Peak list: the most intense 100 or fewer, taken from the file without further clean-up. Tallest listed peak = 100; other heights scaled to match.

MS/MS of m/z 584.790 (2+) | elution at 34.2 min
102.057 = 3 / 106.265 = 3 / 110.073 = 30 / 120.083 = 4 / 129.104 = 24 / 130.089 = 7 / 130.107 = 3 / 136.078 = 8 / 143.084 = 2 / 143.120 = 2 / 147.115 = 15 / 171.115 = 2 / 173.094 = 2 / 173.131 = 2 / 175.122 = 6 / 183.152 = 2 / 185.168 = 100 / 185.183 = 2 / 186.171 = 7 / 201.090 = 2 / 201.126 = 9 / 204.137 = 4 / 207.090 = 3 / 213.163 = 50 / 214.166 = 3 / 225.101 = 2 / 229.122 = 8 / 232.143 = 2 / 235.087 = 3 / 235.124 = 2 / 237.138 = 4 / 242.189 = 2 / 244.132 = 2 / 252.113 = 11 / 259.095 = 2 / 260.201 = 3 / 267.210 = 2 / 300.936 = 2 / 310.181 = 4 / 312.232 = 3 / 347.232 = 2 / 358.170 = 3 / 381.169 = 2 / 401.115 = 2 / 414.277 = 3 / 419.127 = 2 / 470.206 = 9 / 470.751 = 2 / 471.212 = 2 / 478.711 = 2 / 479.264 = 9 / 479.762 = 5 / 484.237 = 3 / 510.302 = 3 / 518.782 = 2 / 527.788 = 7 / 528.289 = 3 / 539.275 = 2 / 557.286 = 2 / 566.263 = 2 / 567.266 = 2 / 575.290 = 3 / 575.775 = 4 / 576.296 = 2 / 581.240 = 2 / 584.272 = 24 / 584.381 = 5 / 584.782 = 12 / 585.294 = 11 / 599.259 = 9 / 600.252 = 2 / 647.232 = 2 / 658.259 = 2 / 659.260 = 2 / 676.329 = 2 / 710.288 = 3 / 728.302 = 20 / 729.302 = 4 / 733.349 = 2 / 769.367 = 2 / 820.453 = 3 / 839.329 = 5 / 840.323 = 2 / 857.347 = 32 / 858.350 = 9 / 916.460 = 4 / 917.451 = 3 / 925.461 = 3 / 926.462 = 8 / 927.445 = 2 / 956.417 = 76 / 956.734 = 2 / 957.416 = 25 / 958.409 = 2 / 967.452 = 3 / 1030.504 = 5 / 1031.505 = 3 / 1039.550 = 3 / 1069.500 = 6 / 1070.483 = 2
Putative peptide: VIVEEEC[Carbamidomethyl]YK - 0.99
PTMs: carbamidomethylation on C7
Elemental formula: C51H81N11O18S
Monoisotopic mass: 1167.5482 Da
Bonds covered: 7 of 8
Order not fixed by the main ion series: E6-C7
Fragment annotation: 147.115 [y1]; 310.181 [y2]; 599.259 [y4]; 728.302 [y5]; 857.347 [y6]; 956.417 [y7]; 478.711 [y7(2+)]; 1069.500 [y8]; 213.163 [b2]; 312.232 [b3]; 129.104 [y1-H2O]; 130.089 [y1-NH3]; 710.288 [y5-H2O]; 839.329 [y6-H2O]; 185.168 [a2]; 201.126 [internal VE-CO]; 229.122 [internal VE]; 259.095 [internal EE]; 401.115 [internal EEC[Carbamidomethyl]-H2O]; 419.127 [internal EEC[Carbamidomethyl]]; 102.057 [immonium E]; 136.078 [immonium Y]; 130.107 [y1-H2O+i]; 186.171 [a2+i]; 214.166 [b2+i]; 729.302 [y5+i]; 858.350 [y6+i]; 957.416 [y7+i]

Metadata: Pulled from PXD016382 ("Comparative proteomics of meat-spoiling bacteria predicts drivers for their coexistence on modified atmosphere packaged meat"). Peptides were produced with trypsin as the protease. These are HCD spectra acquired on Q Exactive HF-X.